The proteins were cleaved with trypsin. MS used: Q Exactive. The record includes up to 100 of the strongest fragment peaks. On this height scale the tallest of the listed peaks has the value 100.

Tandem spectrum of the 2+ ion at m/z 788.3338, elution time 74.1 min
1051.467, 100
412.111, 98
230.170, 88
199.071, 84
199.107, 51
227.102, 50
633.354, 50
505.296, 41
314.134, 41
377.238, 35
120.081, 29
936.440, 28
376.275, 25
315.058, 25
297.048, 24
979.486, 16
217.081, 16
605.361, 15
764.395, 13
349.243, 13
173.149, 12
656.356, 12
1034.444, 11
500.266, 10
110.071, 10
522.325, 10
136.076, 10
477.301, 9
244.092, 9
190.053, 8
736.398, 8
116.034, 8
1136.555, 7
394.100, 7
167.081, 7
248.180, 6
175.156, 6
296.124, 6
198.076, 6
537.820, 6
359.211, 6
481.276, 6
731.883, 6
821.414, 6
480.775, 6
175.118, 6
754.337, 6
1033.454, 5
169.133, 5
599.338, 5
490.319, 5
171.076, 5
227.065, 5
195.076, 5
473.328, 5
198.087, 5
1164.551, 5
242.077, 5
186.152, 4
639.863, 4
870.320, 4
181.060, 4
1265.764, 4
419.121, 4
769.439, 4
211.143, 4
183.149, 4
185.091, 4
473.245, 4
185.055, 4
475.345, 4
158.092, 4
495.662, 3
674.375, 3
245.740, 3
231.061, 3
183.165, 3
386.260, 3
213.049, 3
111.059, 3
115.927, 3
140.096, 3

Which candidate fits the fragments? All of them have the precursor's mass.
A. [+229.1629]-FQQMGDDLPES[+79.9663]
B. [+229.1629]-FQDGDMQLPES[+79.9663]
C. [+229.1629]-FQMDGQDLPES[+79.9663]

Select A ([+229.1629]-FQQMGDDLPES[+79.9663]). b and y ions matched: 10 for A, 6 for B and 7 for C.

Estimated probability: 0.99
Fragment matches:
  315.058 y2
  412.111 y3
  377.238 b1
  505.296 b2
  633.354 b3
  764.395 b4
  821.414 b5
  936.440 b6
  1051.467 b7
  1164.551 b8
  217.081 y2-98
  297.048 y2-18
  314.134 y3-98
  394.100 y3-18
  1033.454 b7-18
  1034.444 b7-17
  349.243 a1
  477.301 a2
  605.361 a3
  736.398 a4
  1136.555 a8
  183.149 internal-LP-28
  199.107 internal-PE-28
  211.143 internal-LP
  227.102 internal-PE
  231.061 internal-DD
  419.121 internal-MGDD
  120.081 imm. F
  230.170 whole tag